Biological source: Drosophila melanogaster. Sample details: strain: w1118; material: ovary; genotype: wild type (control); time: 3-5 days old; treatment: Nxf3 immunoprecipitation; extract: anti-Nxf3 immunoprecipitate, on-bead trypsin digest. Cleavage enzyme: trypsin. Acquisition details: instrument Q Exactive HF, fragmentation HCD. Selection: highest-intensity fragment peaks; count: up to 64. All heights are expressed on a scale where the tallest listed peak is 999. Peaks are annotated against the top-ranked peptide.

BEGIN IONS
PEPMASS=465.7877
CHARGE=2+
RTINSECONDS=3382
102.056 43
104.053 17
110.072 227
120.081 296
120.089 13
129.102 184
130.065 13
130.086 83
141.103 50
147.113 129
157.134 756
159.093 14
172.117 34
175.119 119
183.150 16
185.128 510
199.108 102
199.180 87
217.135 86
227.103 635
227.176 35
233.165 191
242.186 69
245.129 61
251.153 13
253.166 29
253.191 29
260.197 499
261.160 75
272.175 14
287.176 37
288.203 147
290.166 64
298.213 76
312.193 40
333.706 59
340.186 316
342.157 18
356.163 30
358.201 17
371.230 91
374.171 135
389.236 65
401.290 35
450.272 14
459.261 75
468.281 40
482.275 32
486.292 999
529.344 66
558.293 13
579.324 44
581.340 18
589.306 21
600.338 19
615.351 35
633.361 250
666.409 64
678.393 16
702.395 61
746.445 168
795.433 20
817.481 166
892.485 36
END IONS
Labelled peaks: Imm-E = 102.056; Imm-F = 120.081; y1-H2O+ = 129.102; y1-NH3+ = 130.086; y1+ = 147.113; a2+ = 157.134; b2+ = 185.128; internal PE-CO = 199.108; internal FP-CO = 217.135; internal PE = 227.103; internal LF-CO = 233.165; y2-H2O+ = 242.186; internal FP = 245.129; y2+ = 260.197; internal LF = 261.160; b3+ = 298.213; internal PEI = 340.186; internal FPE-H2O = 356.163; y3-H2O+ = 371.230; internal FPE = 374.171; y3+ = 389.236; y4-H2O+ = 468.281; y4+ = 486.292; y5-H2O+ = 615.351; y5+ = 633.361; y6+ = 746.445; y7+ = 817.481
Sequence: LALFPEIK
Est. probability: 0.99
Close rivals: none
Precursor mass error: +2.4 ppm | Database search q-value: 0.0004 | Precursor neutral mass: 929.561 Da